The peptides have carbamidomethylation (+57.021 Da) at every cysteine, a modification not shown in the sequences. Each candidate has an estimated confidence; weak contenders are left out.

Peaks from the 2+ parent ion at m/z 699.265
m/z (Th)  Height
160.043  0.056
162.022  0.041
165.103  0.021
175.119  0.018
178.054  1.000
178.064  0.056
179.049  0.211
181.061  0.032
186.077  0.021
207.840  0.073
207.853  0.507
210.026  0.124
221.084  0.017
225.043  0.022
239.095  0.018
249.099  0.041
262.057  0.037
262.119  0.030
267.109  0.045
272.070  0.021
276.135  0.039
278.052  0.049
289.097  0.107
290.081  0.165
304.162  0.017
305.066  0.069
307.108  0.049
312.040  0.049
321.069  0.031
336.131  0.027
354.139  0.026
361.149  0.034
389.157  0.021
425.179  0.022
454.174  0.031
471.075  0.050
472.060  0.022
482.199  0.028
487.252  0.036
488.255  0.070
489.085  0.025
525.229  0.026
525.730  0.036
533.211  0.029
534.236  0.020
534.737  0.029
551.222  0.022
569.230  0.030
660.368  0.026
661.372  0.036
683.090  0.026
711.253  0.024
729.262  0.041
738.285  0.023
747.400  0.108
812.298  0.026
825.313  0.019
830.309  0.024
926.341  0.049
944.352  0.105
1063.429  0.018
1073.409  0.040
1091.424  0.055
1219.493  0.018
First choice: EHSAGSCTNFQC
Chance of being right: 0.99
Other candidates: none close
Monoisotopic mass: 1396.5136 Da; Cleavages seen: 10 of 11; Protein: SPARC-like protein 1 (Sparcl1, P70663); Position in protein: 413-424; Neutral mass: 1396.515 Da
Peak labels: y_1 = 179.049; y_2-17 = 290.081; y_2-18 = 289.097; b_9 = 944.352; b_10 = 1091.424; y_2 = 307.108; b_9-18 = 926.341; b_2 = 267.109; b_7 = 729.262; b_2-18 = 249.099; b_10-18 = 1073.409; y_3 = 454.174; b_6 = 569.230; b_5 = 482.199; b_3-18 = 336.131; b_3 = 354.139; b_8-18 = 812.298; b_7-18 = 711.253; b_8 = 830.309; b_6-18 = 551.222; b_4 = 425.179; b_11 = 1219.493; a_10 = 1063.429

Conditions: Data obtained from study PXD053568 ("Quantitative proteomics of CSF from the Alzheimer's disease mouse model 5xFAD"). The sample was sourced from Mus musculus. The study tests how amyloid pathology in the 5xFAD Alzheimer's disease mouse model changes the cerebrospinal fluid proteome, using an improved CSF collection method. CSF from 7-month-old 5xFAD mice and wild-type littermates (n = 5 each) was analysed by label-free LC-MS/MS with both data-dependent and data-independent acquisition. Recorded for this sample: material: cerebrospinal fluid. The sample was digested using trypsin. Mass spectrometer: Q Exactive HF. Fragmentation method: HCD.